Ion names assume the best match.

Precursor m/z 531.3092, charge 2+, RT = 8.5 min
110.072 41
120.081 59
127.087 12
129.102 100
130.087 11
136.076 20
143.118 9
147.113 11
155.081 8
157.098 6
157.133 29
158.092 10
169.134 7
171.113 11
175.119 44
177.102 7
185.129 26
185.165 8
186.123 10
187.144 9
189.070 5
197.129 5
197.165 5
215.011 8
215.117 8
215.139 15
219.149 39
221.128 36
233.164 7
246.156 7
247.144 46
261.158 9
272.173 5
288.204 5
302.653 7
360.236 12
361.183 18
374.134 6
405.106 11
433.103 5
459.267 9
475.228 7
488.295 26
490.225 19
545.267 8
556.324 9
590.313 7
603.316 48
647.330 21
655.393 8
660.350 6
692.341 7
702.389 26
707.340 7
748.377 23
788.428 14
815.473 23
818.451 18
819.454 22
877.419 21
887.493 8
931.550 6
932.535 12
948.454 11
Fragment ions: 147.11 (y1+) | 360.24 (y3+) | 488.30 (y5+) | 603.32 (y6+) | 815.47 (y8+) | 247.14 (b2+) | 702.39 (b7+) | 129.10 (y1-H2O+) | 130.09 (y1-NH3+) | 219.15 (a2+) | 120.08 (imm F)
Top candidate: VFLVDGAGRK
Estimated confidence: 98%
Competing matches: none
Mods: none; Elemental formula: C48H80N14O13; Calculated monoisotopic mass: 1060.6029 Da; Precursor mass error: +0.9 ppm; Bond coverage: 5 of 9; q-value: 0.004; Taxon: Brachypodium distachyon; Neutral mass: 1060.604 Da

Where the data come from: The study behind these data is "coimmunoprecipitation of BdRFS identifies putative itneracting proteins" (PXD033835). Source organism: Brachypodium distachyon. The sample: material: leaf; health: healthy; extract: co-immunoprecipitation eluate, in-gel trypsin digest. Enzymatic digestion was performed using trypsin. Fragmentation by HCD; spectra measured on Q Exactive HF.